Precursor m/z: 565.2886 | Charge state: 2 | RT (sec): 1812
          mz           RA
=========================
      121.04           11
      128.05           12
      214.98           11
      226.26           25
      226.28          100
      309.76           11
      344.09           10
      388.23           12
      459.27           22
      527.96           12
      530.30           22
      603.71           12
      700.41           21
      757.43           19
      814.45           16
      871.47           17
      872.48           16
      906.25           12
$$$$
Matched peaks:
mz,ion
388.23,y4
459.27,y5 +A
530.30,y6 +A
700.41,y8 +GL
757.43,y9 +G
814.45,y10 +G
871.47,y11 +G
Candidate: GGSGGGGGLAAAAAR
Conf.: 0.99
Modifications: none; Elemental formula: C44H76N18O17; Bond coverage: 7 of 14; Order not fixed by the main ion series: G1-G4, G8-L9, A12-R15

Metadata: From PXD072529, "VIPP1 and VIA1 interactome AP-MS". Species listed for the study: Synechocystis sp. PCC 6803 and Chlamydomonas reinhardtii. Sample conditions: extract: co-immunoprecipitation eluate, in-gel trypsin digest. Digested with trypsin. The fragmentation method was HCD.